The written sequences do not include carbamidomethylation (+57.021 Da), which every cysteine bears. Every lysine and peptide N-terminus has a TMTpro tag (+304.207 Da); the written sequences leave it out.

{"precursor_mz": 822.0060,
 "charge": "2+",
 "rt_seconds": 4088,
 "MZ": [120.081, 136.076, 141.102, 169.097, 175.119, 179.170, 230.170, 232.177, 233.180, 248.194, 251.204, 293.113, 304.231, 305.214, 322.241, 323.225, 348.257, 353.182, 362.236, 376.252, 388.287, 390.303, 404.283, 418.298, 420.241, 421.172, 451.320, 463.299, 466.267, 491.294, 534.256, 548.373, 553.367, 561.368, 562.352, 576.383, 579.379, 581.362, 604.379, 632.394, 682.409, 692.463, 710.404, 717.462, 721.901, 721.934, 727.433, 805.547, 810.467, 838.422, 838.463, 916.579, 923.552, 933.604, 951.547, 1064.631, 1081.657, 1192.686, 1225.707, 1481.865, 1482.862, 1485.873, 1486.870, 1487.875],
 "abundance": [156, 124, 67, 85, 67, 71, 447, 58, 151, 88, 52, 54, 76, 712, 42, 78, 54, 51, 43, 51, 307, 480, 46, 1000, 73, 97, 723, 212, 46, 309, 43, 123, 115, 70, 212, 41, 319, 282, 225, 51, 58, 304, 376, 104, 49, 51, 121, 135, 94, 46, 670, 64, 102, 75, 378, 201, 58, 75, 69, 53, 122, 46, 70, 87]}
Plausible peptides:
1) LYEQLLQK [99%]
Formula: C64[13C]14H129N13[15N]4O20; Theoretical neutral mass: 1641.9951 Da; Bond coverage: 7 of 7; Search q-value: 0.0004; Source protein: DDHD domain containing 1 (Ddhd1, A0A8I5ZSB2); Species: Rattus norvegicus; Observed mass: 1641.997 Da
Marked peaks: 136.076 immonium Y | 293.113 internal YE | 305.214 intact tag | 390.303 a1 | 418.298 b1 | 421.172 internal YEQ | 451.320 y1 | 534.256 internal YEQL | 553.367 a2 | 561.368 y2-H2O | 562.352 y2-NH3 | 579.379 y2 | 581.362 b2 | 682.409 a3 | 692.463 y3 | 710.404 b3 | 805.547 y4 | 810.467 a4 | 838.463 b4 | 916.579 y5-NH3 | 923.552 a5 | 933.604 y5 | 951.547 b5 | 1064.631 b6 | 1192.686 b7 | 1225.707 y7

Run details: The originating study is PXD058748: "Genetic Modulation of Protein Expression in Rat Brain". Species of origin: Rattus norvegicus. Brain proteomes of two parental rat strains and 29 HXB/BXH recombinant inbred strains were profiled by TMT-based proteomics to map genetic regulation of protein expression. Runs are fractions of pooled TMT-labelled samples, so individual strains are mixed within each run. Sample conditions: material: whole brain. Cleaved with trypsin. The peptide ions were fragmented by HCD; the mass spectrometer was Orbitrap Fusion.